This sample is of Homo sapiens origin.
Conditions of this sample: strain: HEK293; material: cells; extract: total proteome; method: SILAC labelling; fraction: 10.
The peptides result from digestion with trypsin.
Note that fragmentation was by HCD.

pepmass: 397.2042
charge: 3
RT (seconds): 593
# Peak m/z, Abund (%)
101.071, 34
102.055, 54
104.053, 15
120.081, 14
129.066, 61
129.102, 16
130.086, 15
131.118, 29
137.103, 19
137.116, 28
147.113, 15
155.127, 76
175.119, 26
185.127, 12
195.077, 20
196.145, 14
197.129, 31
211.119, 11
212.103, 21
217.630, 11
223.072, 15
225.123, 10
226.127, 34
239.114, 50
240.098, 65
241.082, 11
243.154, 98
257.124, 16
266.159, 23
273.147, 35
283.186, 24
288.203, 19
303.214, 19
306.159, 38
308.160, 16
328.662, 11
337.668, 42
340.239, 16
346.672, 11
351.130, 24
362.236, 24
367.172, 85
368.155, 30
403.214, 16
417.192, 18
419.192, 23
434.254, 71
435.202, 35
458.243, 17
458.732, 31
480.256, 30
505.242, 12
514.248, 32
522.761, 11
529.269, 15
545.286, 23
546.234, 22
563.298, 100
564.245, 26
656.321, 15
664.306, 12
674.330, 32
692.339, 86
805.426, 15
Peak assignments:
| m/z | ion |
|---|---|
| 147.113 | y1 |
| 303.214 | y2 |
| 434.254 | y3 |
| 217.630 | y3++ |
| 563.298 | y4 |
| 692.339 | y5 |
| 346.672 | y5++ |
| 805.426 | y6 |
| 403.214 | y6++ |
| 257.124 | b2 |
| 129.102 | y1-H2O |
| 130.086 | y1-NH3 |
| 545.286 | y4-H2O |
| 273.147 | y4-H2O++ |
| 674.330 | y5-H2O |
| 337.668 | y5-H2O++ |
| 458.243 | y7-H2O++ |
| 458.732 | y7-NH3++ |
| 522.761 | y8-NH3++ |
| 239.114 | b2-H2O |
| 240.098 | b2-NH3 |
| 367.172 | b3-H2O |
| 368.155 | b3-NH3 |
| 480.256 | b4-H2O |
| 101.071 | a1 |
| 417.192 | EMR internal |
| 546.234 | EEMR internal |
| 102.055 | imm E |
| 104.053 | imm M |
Likeliest peptide: QQQLEEMRK, probability 0.99
Explained intensity: 52%
Cleavages seen: 7 of 8
Source protein: Afadin (AFDN, P55196)
Residues: 1613-1621
Taxon: Homo sapiens